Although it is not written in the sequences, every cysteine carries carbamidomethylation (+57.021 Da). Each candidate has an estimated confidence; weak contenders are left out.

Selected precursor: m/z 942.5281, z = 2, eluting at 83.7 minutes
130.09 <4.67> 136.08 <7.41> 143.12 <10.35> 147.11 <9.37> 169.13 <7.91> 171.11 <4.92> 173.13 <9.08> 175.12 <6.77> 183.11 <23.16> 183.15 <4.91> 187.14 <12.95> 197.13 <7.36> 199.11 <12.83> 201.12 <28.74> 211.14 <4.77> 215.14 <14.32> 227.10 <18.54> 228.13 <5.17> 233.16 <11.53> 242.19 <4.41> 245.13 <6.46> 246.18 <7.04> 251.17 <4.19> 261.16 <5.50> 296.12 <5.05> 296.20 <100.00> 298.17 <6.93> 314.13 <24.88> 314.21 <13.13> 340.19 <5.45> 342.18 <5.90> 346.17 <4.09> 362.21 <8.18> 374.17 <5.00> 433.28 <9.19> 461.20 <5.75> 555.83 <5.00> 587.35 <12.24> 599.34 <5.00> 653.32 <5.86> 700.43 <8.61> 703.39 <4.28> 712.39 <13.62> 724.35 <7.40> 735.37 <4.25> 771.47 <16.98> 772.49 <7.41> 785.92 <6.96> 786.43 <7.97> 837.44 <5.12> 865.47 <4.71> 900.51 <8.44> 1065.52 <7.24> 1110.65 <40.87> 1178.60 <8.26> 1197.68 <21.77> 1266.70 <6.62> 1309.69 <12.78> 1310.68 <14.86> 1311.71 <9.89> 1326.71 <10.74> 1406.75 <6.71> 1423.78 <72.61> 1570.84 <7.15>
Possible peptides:
1. VTIFPESPLEALNNIVK [99%]
Elemental formula: C87H142N20O26
Calculated monoisotopic mass: 1883.0404 Da
Error: +0.7 ppm
Explained intensity: 83%
Bonds covered: 11 of 16
Protein: Uncharacterized protein (PTTT1_LOCUS11641, A0A8J9SRN8)
Residues: 107-123
Neutral mass: 1883.042 Da
Order taken from the database: V1-T2, P5-E6, P8-L9, N13-I15
Assigned peaks:
* 130.09 = y1-NH3
* 147.11 = y1
* 173.13 = a2
* 183.11 = b2-H2O
* 183.15 = internal PL-CO
* 187.14 = internal TI-CO
* 197.13 = internal TI-H2O
* 199.11 = internal PE-CO
* 201.12 = b2
* 211.14 = internal PL
* 215.14 = internal TI
* 227.10 = internal PE
* 228.13 = internal LN
* 233.16 = internal IF-CO
* 245.13 = internal FP
* 246.18 = y2
* 261.16 = internal IF
* 296.12 = internal PES-H2O
* 296.20 = b3-H2O
* 298.17 = internal SPL
* 314.13 = internal PES
* 314.21 = b3
* 340.19 = internal PLE
* 342.18 = internal LNN
* 362.21 = internal TIF
* 374.17 = internal FPE
* 461.20 = internal FPES
* 555.83 = y10^2+
* 587.35 = y5
* 599.34 = y11^2+
* 653.32 = internal PESPLE
* 700.43 = y6
* 703.39 = y13-H2O^2+
* 712.39 = y13^2+
* 771.47 = y7
* 785.92 = y14^2+
* 786.43 = y14^2+ M+1
* 900.51 = y8
* 1110.65 = y10
* 1197.68 = y11
* 1309.69 = y12-NH3
* 1310.68 = y12-NH3 M+1
* 1406.75 = y13-NH3
* 1423.78 = y13
* 1570.84 = y14

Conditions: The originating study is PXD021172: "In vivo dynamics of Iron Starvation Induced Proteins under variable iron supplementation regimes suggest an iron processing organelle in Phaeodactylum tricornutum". Sample from Phaeodactylum tricornutum. Recorded for this sample: material: cells. The proteins underwent trypsin digestion. Mass spectrometer used: Q Exactive Plus.